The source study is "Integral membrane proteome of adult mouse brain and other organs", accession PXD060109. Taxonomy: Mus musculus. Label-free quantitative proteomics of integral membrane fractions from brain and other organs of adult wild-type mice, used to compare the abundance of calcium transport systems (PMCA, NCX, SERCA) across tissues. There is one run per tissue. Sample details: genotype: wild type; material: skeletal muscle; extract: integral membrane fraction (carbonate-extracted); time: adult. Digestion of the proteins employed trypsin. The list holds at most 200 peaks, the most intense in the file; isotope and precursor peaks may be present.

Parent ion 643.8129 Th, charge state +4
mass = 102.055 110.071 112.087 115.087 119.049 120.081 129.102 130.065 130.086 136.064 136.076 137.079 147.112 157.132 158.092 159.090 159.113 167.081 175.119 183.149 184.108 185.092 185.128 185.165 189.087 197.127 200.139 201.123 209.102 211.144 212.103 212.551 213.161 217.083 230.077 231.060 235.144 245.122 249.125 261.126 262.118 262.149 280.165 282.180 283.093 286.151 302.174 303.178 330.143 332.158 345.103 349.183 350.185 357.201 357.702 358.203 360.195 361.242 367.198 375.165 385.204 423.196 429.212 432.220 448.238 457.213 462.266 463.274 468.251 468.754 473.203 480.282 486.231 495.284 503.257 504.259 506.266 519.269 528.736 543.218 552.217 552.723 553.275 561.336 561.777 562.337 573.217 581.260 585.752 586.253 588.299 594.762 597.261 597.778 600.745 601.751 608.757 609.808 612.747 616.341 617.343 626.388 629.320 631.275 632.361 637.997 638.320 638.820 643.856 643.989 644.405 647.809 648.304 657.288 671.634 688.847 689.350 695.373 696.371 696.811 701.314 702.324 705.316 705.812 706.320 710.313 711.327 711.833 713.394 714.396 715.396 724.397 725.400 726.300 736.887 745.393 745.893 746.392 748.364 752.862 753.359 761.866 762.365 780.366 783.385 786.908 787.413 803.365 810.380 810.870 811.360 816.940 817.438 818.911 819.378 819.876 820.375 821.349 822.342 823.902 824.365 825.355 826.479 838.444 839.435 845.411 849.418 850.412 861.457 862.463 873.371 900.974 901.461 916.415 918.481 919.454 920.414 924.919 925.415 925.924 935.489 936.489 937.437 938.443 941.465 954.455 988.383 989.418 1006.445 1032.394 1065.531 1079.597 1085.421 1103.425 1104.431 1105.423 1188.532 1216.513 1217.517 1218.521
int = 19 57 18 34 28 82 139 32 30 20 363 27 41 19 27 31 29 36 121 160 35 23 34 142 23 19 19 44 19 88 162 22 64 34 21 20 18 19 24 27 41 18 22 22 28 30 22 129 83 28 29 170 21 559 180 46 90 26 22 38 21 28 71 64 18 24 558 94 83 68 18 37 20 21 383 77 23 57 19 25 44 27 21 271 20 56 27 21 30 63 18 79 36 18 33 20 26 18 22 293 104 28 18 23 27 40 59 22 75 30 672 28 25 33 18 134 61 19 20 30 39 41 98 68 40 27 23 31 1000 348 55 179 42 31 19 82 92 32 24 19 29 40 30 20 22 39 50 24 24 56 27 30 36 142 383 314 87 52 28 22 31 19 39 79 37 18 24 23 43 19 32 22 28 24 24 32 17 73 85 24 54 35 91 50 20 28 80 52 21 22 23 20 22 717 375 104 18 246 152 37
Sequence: TDLNHENLKGGDDLDPNYVLSSR
ID confidence: secure
Modified residues: none; Formula: C108H170N32O41; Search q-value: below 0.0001; Protein's organism: Mus musculus; Residues whose order the peaks leave open: T1-D2, N4-H5, G11-D12
Matched peaks:
  102.055 imm. E
  110.071 imm. H
  112.087 imm. R-NH3
  136.076 imm. Y
  137.079 imm. Y M+1
  158.092 y1-NH3
  175.119 y1
  189.087 a2
  217.083 b2
  230.077 internal GGD
  245.122 y2-NH3
  262.149 y2
  302.174 a3
  332.158 y3-NH3
  345.103 internal GGDD
  349.183 y3
  350.185 y3 M+1
  375.165 internal PNY
  462.266 y4
  463.274 y4 M+1
  468.251 y8++
  468.754 y8++ M+1
  553.275 b10-NH3++
  561.336 y5
  561.777 b10++
  562.337 y5 M+1
  581.260 b5
  647.809 b12++
  648.304 b12++ M+1
  696.811 b13-NH3++
  705.316 b13++
  705.812 b13++ M+1
  706.320 b13++ M+2
  710.313 b6
  724.397 y6
  725.400 y6 M+1
  748.364 y20+++
  752.862 b14-H2O++
  753.359 b14-NH3++
  761.866 b14++
  762.365 b14++ M+1
  810.380 b15-H2O++
  810.870 b15-NH3++
  819.378 b15++
  819.876 b15++ M+1
  820.375 b15++ M+2
  824.365 b7
  838.444 y7
  916.415 b17-NH3++
  918.481 y8-NH3
  920.414 b8-NH3
  924.919 b17++
  925.415 b17++ M+1
  925.924 b17++ M+2
  935.489 y8
  936.489 y8 M+1
  937.437 b8
  938.443 b8 M+1
  1006.445 b18++
  1065.531 b9